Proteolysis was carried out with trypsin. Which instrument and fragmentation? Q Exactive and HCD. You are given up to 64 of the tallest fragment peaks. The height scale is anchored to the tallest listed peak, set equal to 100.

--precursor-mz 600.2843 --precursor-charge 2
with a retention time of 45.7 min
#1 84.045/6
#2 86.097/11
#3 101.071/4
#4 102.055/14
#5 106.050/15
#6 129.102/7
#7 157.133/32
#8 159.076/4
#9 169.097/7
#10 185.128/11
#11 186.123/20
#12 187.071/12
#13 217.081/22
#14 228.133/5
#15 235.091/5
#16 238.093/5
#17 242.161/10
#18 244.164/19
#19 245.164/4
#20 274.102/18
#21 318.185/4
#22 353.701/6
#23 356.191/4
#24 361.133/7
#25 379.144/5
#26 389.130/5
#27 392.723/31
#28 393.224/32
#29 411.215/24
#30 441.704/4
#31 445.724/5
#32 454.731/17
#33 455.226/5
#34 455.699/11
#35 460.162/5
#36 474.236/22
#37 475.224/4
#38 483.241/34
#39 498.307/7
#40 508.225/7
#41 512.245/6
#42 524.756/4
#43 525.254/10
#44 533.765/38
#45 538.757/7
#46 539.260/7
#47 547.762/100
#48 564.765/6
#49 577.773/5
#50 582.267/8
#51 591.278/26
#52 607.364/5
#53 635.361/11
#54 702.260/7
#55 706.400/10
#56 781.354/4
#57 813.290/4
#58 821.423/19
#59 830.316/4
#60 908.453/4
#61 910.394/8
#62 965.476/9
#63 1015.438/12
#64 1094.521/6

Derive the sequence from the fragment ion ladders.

From precursor m/z 600.2843 and charge 2+, the neutral mass comes to 1198.554 Da.

From a start of water plus a proton (19.018), the y ions read from the C-terminal end:
y1 106.050: +87.032 = S
y2 235.091: +129.041 = E
y4 379.144: +144.053 = a mass that would fit G + S
y ion 702.260: +323.116 = residues left unassigned
y ion 830.316: +128.056 = Q
y ion 1015.438: +185.122 = K(+57.02)
Last y -> MH+ (whole peptide): 184.12 = a mass that would fit A + L/I

b series from the N-terminal end, starting value H+ (1.007):
b2 185.128: +184.121 = a mass that would fit A + L/I
b ion 498.307: +313.179 = residues left unassigned
b ion 635.361: +137.054 = H
b ion 706.400: +71.039 = A
b ion 821.423: +115.023 = D
b ion 908.453: +87.030 = S
b ion 965.476: +57.023 = G
b ion 1094.521: +129.045 = E
From the final b ion to the whole peptide (MH+ minus water): 87.03 = S

These singly charged ions give only part of the sequence: [184.121 Da]K(cam)QHADSGES.

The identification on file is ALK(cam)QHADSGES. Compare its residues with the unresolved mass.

Gap 184.121 -> AL (184.121)
Calculated mass 1198.558 Da; observed 1198.554 Da.

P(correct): 0.90
Assigned peaks:
84.045 → immonium E-H2O
86.097 → immonium L/I
101.071 → immonium Q
102.055 → immonium E
106.050 → y1
157.133 → a2
159.076 → AD-CO internal
185.128 → b2
187.071 → AD internal
217.081 → y2-H2O
235.091 → y2
274.102 → y3-H2O
318.185 → b5²⁺
353.701 → b6²⁺
361.133 → y4-H2O
379.144 → y4
389.130 → DSGE internal
411.215 → b7²⁺
445.724 → b8-H2O²⁺
454.731 → b8²⁺
474.236 → b9-H2O²⁺
483.241 → b9²⁺
498.307 → b4
508.225 → y9²⁺
538.757 → b10-H2O²⁺
539.260 → b10-H2O²⁺ 13C
547.762 → b10²⁺
564.765 → y10²⁺
591.278 → parent-H2O²⁺
607.364 → a5
635.361 → b5
702.260 → y7
706.400 → b6
813.290 → y8-NH3
821.423 → b7
830.316 → y8
908.453 → b8
965.476 → b9
1015.438 → y9
1094.521 → b10